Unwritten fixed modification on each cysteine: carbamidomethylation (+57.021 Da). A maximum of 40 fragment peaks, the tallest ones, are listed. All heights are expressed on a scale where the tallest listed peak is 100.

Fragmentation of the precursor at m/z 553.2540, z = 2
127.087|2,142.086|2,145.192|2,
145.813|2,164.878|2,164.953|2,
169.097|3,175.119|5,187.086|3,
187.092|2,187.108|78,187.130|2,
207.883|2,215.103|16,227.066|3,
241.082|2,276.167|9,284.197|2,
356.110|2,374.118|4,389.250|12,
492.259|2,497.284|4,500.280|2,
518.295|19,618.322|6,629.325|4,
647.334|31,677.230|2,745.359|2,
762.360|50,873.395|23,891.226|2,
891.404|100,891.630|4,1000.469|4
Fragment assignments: 175.119 (y1 +R), 276.167 (y2 +T), 389.250 (y3 +L), 518.295 (y4 +E), 647.334 (y5 +E), 762.360 (y6 +D), 891.404 (y7 +E), 215.103 (b2 +DV), 500.280 (y4-18), 629.325 (y5-18), 873.395 (y7-18), 187.108 (a2), 356.110 (int(EDE-18)), 374.118 (int(EDE))
Putative peptide: DVEDEELTR
How sure: 99%
Could also be: none found
Molecular formula: C44H72N12O21
Theoretical neutral mass: 1104.4935 Da
Precursor error: -0.0 ppm
Cleavages seen: 7 of 8
Protein's organism: Rattus norvegicus
Observed mass: 1104.493 Da

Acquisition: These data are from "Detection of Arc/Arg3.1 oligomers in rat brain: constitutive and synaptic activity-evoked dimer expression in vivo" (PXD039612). The sample comes from Rattus norvegicus. For digestion, trypsin was used. The spectra come from Orbitrap Exploris 480, and fragmentation was by HCD.